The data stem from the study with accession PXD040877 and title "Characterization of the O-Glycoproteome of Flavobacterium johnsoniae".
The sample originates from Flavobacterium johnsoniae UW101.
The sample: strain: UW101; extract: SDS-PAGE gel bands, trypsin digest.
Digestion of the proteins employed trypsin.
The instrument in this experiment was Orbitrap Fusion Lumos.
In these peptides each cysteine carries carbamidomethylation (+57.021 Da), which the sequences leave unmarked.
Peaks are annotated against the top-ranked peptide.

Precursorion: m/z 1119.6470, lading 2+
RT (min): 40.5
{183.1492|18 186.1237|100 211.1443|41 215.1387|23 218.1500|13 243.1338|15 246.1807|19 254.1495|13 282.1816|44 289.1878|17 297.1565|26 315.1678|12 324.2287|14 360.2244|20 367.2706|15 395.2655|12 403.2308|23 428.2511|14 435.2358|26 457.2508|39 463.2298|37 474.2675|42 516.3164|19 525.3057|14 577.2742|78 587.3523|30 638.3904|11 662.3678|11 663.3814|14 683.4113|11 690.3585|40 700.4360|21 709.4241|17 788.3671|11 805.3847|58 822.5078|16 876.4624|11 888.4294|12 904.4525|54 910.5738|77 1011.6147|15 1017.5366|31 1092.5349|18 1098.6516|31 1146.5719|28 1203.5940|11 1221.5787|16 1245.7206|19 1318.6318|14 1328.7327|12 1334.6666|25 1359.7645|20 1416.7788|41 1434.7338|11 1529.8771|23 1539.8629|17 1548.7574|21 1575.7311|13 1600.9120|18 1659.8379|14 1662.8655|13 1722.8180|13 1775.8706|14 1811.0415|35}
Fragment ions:
mz,ion
246.1807,y2
360.2244,y3
474.2675,y4
587.3523,y5
700.4360,y6
910.5738,y8
1011.6147,y9
1098.6516,y10
1245.7206,y11
1359.7645,y12
1416.7788,y13
1529.8771,y14
1600.9120,y15
1811.0415,y17
243.1338,b2
428.2511,b4
525.3057,b5
638.3904,b6
709.4241,b7
822.5078,b8
1328.7327,b13
683.4113,y6-NH3
215.1387,a2
282.1816,int. PLA
297.1565,int. EGK-H2O
315.1678,int. EGK
324.2287,int. PII
395.2655,int. PLAL
Match: IEGKPLALGNFSTPIILNNVK (prob. 0.99)
Backbone bonds with an ion: 16 of 20 | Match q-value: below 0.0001 | Taxon: Flavobacterium johnsoniae | Stretches of unproven order: I1-E2, G3-K4, P14-I15, V20-K21